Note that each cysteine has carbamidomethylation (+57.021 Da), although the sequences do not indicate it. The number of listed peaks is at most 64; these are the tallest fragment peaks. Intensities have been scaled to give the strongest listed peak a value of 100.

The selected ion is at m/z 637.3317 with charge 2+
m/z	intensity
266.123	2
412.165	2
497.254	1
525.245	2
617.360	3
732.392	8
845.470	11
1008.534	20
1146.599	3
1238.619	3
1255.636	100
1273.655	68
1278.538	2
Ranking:
* QHYIDLK[hydroxyisobutyryl]DR	probable, 90%
Calculated mass: 1272.6462 Da
Share of listed intensity explained: 52%
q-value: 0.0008
Observed mass: 1272.649 Da
Residues the ladder does not order: Q1-H2, L6-R9
Peak annotations:
  266.123 b2
  412.165 b3-NH3
  525.245 b4-NH3
  617.360 y4
  732.392 y5
  845.470 y6
  1008.534 y7
  1273.655 precursor

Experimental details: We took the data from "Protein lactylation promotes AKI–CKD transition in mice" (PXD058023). Taxon: Mus musculus. Sample conditions: material: kidney. Protease for the digest: trypsin. Recorded on timsTOF Pro. The software merged each recognised isotope cluster into one peak at charge 1.